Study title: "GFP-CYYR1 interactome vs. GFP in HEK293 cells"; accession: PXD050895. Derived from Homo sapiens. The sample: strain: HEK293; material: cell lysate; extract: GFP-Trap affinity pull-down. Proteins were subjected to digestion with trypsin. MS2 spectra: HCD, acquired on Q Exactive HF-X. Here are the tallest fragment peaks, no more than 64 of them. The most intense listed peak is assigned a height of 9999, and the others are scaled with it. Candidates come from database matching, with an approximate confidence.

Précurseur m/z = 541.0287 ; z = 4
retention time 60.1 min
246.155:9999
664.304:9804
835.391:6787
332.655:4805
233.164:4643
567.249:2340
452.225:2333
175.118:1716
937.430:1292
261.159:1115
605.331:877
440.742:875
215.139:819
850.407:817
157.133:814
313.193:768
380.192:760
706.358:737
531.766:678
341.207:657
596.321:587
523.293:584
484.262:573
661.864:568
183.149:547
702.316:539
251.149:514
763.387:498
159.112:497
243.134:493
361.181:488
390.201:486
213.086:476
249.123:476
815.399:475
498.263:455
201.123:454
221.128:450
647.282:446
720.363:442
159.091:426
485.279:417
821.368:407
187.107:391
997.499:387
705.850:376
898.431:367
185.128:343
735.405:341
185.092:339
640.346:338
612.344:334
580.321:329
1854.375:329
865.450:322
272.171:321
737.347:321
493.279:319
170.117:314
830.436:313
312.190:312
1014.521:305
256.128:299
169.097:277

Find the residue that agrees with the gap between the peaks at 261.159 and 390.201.
Peak-to-peak difference 129.042; matches glutamate (E), residue mass 129.043.

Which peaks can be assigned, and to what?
{"y5": 664.30, "y5 2+": 332.66, "a2": 233.16, "y4": 567.25, "y3": 452.23, "y1": 175.12, "y8": 937.43, "b2": 261.16, "internal LE-CO": 215.14, "y7": 850.41, "internal ELH": 380.19, "internal LH": 251.15, "internal VS-CO": 159.11, "internal LE": 243.13, "b3": 390.20, "internal PD": 213.09, "y5-NH3": 647.28, "b4-H2O": 485.28, "internal VS": 187.11, "b8": 997.50, "internal PD-CO": 185.09, "b5": 640.35, "internal LELH": 493.28, "internal VS-H2O": 169.10}

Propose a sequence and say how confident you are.
FLELHLEDKVSSVPDNYR (prob. 0.99)